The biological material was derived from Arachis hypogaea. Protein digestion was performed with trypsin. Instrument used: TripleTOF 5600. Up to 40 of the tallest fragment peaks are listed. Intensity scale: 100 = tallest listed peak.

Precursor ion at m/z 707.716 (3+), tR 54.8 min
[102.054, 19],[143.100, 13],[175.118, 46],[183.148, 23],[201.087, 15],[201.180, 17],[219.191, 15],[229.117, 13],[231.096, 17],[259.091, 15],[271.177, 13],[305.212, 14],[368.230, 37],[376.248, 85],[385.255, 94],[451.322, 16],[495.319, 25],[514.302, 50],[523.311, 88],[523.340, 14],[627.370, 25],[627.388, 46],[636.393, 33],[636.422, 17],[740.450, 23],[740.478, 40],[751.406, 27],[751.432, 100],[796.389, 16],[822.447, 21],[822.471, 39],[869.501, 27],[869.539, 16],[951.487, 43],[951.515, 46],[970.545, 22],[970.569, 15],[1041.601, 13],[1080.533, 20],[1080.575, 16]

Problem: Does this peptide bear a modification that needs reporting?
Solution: Yes, it has an iTRAQ 8-plex tag on the N-terminus.

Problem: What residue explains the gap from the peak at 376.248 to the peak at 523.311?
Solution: The gap comes to 147.063. The residue that fits is phenylalanine (F), residue mass 147.068.

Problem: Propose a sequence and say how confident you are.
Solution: [iTRAQ8plex]-AFIDAEEATELLEPLR
How sure: 99%

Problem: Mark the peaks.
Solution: 102.054 -> imm(E); 175.118 -> y1; 201.087 -> int(AE); 229.117 -> int(ID); 231.096 -> int(TE); 259.091 -> int(EE); 271.177 -> y2-NH3; 305.212 -> whole tag; 368.230 -> y3-NH3; 376.248 -> b1; 385.255 -> y3; 495.319 -> a2; 514.302 -> y4; 523.311 -> b2; 627.388 -> y5; 636.393 -> b3; 740.478 -> y6; 751.432 -> b4; 822.471 -> b5; 869.501 -> y7; 951.515 -> b6; 970.545 -> y8; 1041.601 -> y9; 1080.533 -> b7

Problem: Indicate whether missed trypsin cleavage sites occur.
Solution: The peptide contains none.

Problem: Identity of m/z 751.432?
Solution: The ion b4 accounts for m/z 751.432: the first 4 residues (AFID), charge 1+.

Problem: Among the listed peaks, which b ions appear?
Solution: b1, b2, b3, b4, b5, b6 and b7.